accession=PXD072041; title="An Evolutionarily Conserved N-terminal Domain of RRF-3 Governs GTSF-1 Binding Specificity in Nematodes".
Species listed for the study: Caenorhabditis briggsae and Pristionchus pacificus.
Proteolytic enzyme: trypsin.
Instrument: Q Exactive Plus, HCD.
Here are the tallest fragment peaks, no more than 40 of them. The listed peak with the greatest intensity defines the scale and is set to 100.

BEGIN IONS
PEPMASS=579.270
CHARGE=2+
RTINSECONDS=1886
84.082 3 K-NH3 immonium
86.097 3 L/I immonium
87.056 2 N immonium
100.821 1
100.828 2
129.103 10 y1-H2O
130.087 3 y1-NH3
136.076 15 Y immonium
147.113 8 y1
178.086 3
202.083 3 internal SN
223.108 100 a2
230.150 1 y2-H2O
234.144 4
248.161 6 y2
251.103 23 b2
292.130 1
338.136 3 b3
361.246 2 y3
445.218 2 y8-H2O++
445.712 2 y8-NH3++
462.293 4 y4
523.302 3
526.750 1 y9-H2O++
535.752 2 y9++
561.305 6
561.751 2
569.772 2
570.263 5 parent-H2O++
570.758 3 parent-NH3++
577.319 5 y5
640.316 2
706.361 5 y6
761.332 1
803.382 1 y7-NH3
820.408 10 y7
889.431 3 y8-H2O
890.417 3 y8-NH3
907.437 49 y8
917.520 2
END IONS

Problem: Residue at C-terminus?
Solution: That is lysine (K).

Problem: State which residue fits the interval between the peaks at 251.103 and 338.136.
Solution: For a gap of 87.033, the match is serine (S), with residue mass 87.032.

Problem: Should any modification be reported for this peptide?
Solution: None to report.

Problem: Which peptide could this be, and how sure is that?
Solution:
  SYSNEDTLTK 0.99

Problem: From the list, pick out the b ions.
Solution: b2 and b3.

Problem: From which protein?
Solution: eEF-1B gamma (WBGene00099931, A0A2A6CSP6, Pristionchus pacificus), residues 272 to 281.

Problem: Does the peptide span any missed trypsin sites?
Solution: No, none.